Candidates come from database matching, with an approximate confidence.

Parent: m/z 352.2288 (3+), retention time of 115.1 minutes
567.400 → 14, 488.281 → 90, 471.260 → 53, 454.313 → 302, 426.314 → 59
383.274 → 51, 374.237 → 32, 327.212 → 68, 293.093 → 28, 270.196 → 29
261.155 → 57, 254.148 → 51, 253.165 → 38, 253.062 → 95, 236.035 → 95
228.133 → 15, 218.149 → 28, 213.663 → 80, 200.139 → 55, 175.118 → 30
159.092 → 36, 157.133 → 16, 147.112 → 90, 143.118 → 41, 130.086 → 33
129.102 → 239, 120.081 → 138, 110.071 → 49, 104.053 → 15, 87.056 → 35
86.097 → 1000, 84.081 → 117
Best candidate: LRLALNLNK
Chance of being right: 99%
Calculated mass: 1053.6659 Da
Precursor error: -1.2 ppm
Bonds covered: 7 of 8
Source protein: Phosphoribosylformylglycinamidine cyclo-ligase (purM, Q88MA9)
Location: 71-79
Taxon: Pseudomonas putida
Neutral mass: 1053.665 Da
Order taken from the database: L1-R2
Matched peaks: 84.081 Imm-K-NH3; 86.097 Imm-L/I; 87.056 Imm-N; 129.102 y1-H2O; 130.086 y1-NH3; 147.112 y1; 200.139 internal LN-CO; 228.133 internal LN; 253.165 b2-NH3; 261.155 y2; 270.196 b2; 374.237 y3; 383.274 b3; 426.314 a4; 454.313 b4; 471.260 y4-NH3; 488.281 y4; 567.400 b5

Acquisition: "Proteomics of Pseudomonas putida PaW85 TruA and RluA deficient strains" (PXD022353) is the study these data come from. The sample derives from Pseudomonas putida KT2440. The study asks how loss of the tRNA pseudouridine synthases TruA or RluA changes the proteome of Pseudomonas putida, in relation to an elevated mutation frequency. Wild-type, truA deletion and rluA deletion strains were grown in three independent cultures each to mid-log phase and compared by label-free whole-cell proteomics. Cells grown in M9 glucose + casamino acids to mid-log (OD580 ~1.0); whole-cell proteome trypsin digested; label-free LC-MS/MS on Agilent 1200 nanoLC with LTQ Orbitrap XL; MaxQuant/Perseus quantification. Experimental condition: strain: PaW85 (KT2440 isogenic); material: whole cells; genotype: rluA deletion; medium: M9 glucose + casamino acids; time: mid-log phase. Protein cleavage by trypsin. These spectra were measured on LTQ Orbitrap XL.